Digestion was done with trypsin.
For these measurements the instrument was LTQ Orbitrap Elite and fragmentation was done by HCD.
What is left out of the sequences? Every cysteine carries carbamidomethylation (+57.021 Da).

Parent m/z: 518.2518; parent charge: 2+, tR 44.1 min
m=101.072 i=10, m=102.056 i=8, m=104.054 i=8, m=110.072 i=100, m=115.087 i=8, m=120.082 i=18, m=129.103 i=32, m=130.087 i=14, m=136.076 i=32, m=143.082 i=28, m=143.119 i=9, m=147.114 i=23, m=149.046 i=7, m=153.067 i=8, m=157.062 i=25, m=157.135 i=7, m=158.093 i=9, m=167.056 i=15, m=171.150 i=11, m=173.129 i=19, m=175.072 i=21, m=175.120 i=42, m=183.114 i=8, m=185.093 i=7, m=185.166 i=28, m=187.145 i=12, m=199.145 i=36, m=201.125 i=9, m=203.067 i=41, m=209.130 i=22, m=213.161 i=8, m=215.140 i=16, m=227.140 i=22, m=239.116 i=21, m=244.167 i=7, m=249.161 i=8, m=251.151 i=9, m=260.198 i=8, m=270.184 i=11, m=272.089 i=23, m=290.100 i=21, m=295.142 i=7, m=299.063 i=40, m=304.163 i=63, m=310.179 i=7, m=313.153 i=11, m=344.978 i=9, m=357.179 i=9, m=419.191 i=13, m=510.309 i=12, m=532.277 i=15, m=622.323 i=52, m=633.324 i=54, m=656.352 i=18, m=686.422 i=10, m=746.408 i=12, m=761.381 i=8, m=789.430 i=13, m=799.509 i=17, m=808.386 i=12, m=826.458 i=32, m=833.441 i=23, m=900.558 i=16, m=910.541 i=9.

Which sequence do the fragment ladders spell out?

Precursor (2+) at m/z 518.2518: neutral mass 1034.489 Da.

Start at 19.018 (water plus a proton) and follow the y series from the C-terminus:
y1 175.120: +156.102 = R
y2 304.163: +129.043 = E
y3 419.191: +115.028 = D
y4 532.277: +113.086 = L/I
y5 633.324: +101.047 = T
y6 746.408: +113.084 = L/I
y7 833.441: +87.033 = S
Last y ion to MH+: 202.06 = a gap that could be D + S

b ladder from the N-terminus, baseline proton = 1.007:
b2 203.067: +202.060 = a gap that could be A + M, or D + S
b3 290.100: +87.033 = S

From these steps alone: (202.060 Da)SLTLDER. L is written for L/I.

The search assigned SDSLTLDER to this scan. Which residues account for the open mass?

202.060: SD, 202.059 by calculation
The peptide's calculated mass is 1034.488 Da.

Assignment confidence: 0.99
Identified fragments: 175.120: y1 | 304.163: y2 | 419.191: y3 | 532.277: y4 | 633.324: y5 | 746.408: y6 | 833.441: y7 | 203.067: b2 | 290.100: b3 | 158.093: y1-NH3 | 272.089: b3-H2O | 175.072: a2 | 102.056: E immonium